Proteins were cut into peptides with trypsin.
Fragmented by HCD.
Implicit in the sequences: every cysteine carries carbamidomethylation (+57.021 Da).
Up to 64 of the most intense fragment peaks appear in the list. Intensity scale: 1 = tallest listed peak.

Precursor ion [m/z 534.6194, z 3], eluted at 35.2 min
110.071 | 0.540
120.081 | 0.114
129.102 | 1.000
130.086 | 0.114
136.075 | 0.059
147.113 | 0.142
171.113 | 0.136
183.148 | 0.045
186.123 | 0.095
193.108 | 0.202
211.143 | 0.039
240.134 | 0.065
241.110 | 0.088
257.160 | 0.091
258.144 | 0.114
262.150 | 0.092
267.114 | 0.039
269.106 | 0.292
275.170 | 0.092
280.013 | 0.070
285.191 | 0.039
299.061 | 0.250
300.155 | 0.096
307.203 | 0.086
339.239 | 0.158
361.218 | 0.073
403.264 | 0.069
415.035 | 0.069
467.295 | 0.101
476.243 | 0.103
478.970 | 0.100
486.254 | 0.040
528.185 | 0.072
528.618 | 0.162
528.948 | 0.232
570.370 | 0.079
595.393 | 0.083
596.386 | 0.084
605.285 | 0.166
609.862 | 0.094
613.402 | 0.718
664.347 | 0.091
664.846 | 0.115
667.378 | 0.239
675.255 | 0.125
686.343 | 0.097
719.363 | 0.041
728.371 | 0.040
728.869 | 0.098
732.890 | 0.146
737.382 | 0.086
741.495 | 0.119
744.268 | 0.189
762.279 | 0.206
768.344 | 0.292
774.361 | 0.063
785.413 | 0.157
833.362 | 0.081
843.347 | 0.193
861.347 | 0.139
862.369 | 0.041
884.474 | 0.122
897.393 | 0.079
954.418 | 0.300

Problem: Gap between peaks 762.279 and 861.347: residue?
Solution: Delta = 99.068; match: valine (V) (residue mass 99.068).

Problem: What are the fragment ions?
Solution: 147.11 -> y1, 275.17 -> y2, 403.26 -> y3, 613.40 -> y5, 307.20 -> y5++, 741.50 -> y6, 609.86 -> y11++, 667.38 -> y12++, 732.89 -> y13++, 269.11 -> b2, 528.19 -> b5, 675.26 -> b6, 762.28 -> b7, 861.35 -> b8, 664.35 -> b12++, 728.37 -> b13++, 129.10 -> y1-H2O, 130.09 -> y1-NH3, 257.16 -> y2-H2O, 258.14 -> y2-NH3, 744.27 -> b7-H2O, 843.35 -> b8-H2O, 719.36 -> b13-H2O++, 241.11 -> a2, 833.36 -> a8, 528.62 -> prec-H2O+++, 528.95 -> prec-NH3+++, 183.15 -> internal PL-CO, 211.14 -> internal PL, 339.24 -> internal KPL, 467.30 -> internal PLKQ, 110.07 -> immonium H, 120.08 -> immonium F, 664.85 -> b12++ 13C

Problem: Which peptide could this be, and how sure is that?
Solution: HMDGSFSVKPLKQK (0.99)